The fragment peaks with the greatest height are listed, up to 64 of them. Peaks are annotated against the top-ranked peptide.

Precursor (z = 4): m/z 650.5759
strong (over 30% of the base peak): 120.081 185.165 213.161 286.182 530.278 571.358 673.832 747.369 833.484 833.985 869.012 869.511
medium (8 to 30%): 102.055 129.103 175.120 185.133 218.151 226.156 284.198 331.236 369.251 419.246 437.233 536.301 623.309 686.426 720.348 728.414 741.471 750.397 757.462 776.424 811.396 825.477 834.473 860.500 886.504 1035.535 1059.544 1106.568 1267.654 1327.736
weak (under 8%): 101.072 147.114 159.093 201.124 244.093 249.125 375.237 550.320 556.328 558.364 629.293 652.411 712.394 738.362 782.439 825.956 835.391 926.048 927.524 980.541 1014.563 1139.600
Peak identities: 175.12: y1 +R, 419.25: y3 +MI, 720.35: y5 +WD, 1059.54: y8 +PKN, 530.28: y8++, 623.31: y10++ +GE, 673.83: y11++ +T, 747.37: y12++ +F, 811.40: y14++ +GA, 437.23: b3 +WLH, 536.30: b4 +V, 750.40: b6 +VD, 1035.54: b9 +LDG, 1106.57: b10 +A, 738.36: y12-H2O++, 244.09: DGA internal, 102.06: immonium E, 120.08: immonium F, 159.09: immonium W
Possible sequences:
#1 WLHVVDLDGAFTGEPKNWDMIR [99%]
Theoretical neutral mass: 2598.2689 Da | Share of listed intensity explained: 30% | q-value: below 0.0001

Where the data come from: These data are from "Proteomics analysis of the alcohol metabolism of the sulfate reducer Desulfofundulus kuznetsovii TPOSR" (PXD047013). The biological material was derived from Desulfofundulus sp. TPOSR. Sample conditions: strain: TPOSR (DSM 110707); genome: GCF_011393055.1; material: cells; treatment: lactate (20 mM) as electron donor; time: mid-exponential phase. The digesting enzyme was trypsin. The spectra come from Orbitrap Exploris 480, and fragmentation was by HCD.